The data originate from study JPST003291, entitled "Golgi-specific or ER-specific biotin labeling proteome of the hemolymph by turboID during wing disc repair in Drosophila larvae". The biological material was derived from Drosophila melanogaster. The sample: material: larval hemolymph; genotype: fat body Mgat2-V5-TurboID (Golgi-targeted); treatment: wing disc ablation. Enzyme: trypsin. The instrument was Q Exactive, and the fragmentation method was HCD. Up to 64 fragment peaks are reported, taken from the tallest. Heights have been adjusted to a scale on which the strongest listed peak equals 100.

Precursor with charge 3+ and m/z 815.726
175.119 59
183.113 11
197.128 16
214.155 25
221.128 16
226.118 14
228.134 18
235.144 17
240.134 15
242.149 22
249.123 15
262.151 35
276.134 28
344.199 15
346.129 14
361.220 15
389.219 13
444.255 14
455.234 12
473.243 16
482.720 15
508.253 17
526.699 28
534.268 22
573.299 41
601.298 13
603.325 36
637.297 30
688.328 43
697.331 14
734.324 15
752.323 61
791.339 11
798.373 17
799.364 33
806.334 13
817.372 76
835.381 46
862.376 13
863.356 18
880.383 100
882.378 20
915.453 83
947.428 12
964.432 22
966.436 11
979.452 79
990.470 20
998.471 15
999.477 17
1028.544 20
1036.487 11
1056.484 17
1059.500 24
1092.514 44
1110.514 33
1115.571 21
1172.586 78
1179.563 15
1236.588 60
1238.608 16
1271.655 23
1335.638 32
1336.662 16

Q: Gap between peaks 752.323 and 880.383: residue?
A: A residue mass of 128.059, that of glutamine (Q), matches the observed gap of 128.060.

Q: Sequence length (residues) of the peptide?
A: Number of residues: 21.

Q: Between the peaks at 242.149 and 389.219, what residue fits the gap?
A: With a residue mass of 147.068, phenylalanine (F) matches the gap of 147.070.

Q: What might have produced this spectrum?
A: QLFTEDTFQVGSLVQDEM[Oxidation]VSR
Assignment confidence: confident

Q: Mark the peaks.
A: 175.119 = y1; 214.155 = a2; 221.128 = int FT-28; 228.134 = int QV; 242.149 = b2; 249.123 = int FT; 262.151 = y2; 276.134 = int FQ; 361.220 = y3; 389.219 = b3; 444.255 = y4-64; 473.243 = b4-17; 508.253 = y4; 573.299 = y5-64; 601.298 = b5-18; 637.297 = y5; 688.328 = y6-64; 752.323 = y6; 817.372 = b7-18; 835.381 = b7; 862.376 = y7-18; 863.356 = y7-17; 880.383 = y7; 915.453 = y8-64; 964.432 = b8-18; 979.452 = y8; 1110.514 = b9; 1115.571 = y10-64; 1172.586 = y11-64; 1179.563 = y10; 1236.588 = y11; 1271.655 = y12-64

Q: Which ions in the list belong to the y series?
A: y1, y2, y3, y4, y5, y6, y7, y8, y10 and y11.